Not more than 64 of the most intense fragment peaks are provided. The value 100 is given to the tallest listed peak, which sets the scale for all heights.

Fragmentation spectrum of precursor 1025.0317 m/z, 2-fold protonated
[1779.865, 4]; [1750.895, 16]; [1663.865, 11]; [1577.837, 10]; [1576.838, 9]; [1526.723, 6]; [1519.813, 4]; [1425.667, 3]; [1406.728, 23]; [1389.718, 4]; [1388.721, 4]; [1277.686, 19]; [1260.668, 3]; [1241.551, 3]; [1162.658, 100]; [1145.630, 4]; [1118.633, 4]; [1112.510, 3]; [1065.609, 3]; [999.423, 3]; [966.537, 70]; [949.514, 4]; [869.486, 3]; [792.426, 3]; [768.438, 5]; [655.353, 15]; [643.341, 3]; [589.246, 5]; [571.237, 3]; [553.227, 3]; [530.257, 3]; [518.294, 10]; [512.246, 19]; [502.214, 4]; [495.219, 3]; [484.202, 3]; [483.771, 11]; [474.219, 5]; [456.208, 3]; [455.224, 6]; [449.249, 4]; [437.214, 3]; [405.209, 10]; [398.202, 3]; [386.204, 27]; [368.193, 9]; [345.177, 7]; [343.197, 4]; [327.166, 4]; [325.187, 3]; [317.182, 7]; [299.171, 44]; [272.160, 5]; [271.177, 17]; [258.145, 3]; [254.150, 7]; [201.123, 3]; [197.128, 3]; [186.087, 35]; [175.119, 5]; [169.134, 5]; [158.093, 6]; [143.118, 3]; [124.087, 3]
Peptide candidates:
  (carb)-AAISSGIEDPVPTLHLTER, probability 99%
Error: -2.4 ppm
Explained intensity: 85%
Bond coverage: 16 of 18
From protein: CCR4-NOT transcription complex subunit 3 (CNOT3, O75175)
Residues: 550-568
Measured neutral mass: 2048.049 Da
Labelled peaks:
* 175.119 = y1
* 405.209 = y3
* 518.294 = y4
* 655.353 = y5
* 768.438 = y6
* 869.486 = y7
* 966.537 = y8
* 1065.609 = y9
* 1162.658 = y10
* 1277.686 = y11
* 1406.728 = y12
* 1519.813 = y13
* 1576.838 = y14
* 1663.865 = y15
* 1750.895 = y16
* 186.087 = b2
* 299.171 = b3
* 386.204 = b4
* 530.257 = b6
* 643.341 = b7
* 949.514 = y8-NH3
* 1145.630 = y10-NH3
* 1260.668 = y11-NH3
* 1388.721 = y12-H2O
* 368.193 = b4-H2O
* 455.224 = b5-H2O
* 512.246 = b6-H2O
* 158.093 = a2
* 271.177 = a3
* 169.134 = int PV-CO
* 197.128 = int PV
* 201.123 = int IS
* 254.150 = int AIS-H2O
* 258.145 = int SGI
* 272.160 = int AIS
* 345.177 = int ISSG
* 449.249 = int PTLH
* 1389.718 = y12-H2O isotope
* 1577.837 = y14 isotope

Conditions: The specimen is from Homo sapiens. The peptides come from proteins digested with trypsin. The method of fragmentation was HCD.